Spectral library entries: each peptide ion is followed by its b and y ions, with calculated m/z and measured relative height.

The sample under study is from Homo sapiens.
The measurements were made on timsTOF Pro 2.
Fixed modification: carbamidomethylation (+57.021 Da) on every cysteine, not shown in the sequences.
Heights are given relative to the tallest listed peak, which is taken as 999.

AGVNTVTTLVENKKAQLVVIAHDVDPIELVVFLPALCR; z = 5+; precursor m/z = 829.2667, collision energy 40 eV
335.150 607 y2
443.225 999 b5
448.234 253 y3
519.271 316 y4
542.293 126 b6
616.324 923 y5
728.412 266 b14 2+
729.408 291 y6
876.476 126 y7
975.544 557 y8
1074.613 519 y9
1075.631 139 b21 2+
1308.721 480 b25 2+
1308.733 519 y23 2+
1413.790 139 b27 2+

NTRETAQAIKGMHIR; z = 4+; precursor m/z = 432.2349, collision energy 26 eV
213.135 408 y3 2+
288.203 96 y2
307.166 730 y5 2+
371.213 226 y6 2+
425.262 374 y3
463.274 182 y8 2+
501.242 530 b4
556.302 87 y4
557.304 321 b10 2+
585.815 443 b11 2+
602.289 226 b5
613.324 999 y5
613.345 443 y11 2+
673.326 417 b6
741.419 434 y6
801.385 174 b7
854.503 513 y7
872.422 530 b8

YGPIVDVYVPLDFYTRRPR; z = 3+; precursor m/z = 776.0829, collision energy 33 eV
318.145 416 b3
431.229 552 b4
498.280 270 y7 2+
530.297 239 b5
645.324 239 b6
660.862 666 y10 2+
710.396 541 y11 2+
744.393 291 b7
791.928 614 y12 2+
841.462 562 y13 2+
898.976 999 y14 2+
948.510 406 y15 2+
949.988 125 b16 2+
1005.052 416 y16 2+
1006.524 250 b9
1053.578 239 y17 2+
1082.089 562 y18 2+